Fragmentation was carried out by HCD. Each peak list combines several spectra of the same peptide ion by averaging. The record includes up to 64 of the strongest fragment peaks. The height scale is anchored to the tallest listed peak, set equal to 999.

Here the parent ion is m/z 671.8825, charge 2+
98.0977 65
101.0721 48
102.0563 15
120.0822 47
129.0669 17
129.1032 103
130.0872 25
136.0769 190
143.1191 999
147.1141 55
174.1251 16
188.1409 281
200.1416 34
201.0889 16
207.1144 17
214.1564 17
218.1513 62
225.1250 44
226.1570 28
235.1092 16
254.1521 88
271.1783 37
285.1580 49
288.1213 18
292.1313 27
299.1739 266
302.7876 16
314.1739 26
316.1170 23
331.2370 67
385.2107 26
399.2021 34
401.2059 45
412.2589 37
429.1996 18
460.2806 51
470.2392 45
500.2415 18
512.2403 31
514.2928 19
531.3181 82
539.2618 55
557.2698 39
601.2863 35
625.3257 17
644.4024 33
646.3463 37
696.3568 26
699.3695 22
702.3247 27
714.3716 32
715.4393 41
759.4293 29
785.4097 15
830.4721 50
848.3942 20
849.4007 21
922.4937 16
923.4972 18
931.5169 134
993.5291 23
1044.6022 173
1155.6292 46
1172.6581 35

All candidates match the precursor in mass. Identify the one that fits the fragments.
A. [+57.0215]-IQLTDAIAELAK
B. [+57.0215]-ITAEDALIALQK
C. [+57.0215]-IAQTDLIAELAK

Chosen: A ([+57.0215]-IQLTDAIAELAK). A count of matched b and y ions gives 14 for A, 2 for B and 8 for C.

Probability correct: 99%
Fragment annotation: 147.1141 y1 +K, 218.1513 y2 +A, 331.2370 y3 +L, 460.2806 y4 +E, 531.3181 y5 +A, 644.4024 y6 +I, 715.4393 y7 +A, 830.4721 y8 +D, 931.5169 y9 +T, 1044.6022 y10 +L, 1172.6581 y11 +Q, 299.1739 b2 +[+57.0215]-IQ, 412.2589 b3 +L, 699.3695 b6 +TDA, 129.1032 y1-H2O, 130.0872 y1-NH3, 200.1416 y2-H2O, 514.2928 y5-NH3, 1155.6292 y11-NH3, 143.1191 a1, 271.1783 a2, 201.0889 internal-AE, 288.1213 internal-TDA, 314.1739 internal-IAE, 385.2107 internal-AIAE, 401.2059 internal-LTDA, 101.0721 Q immonium, 102.0563 E immonium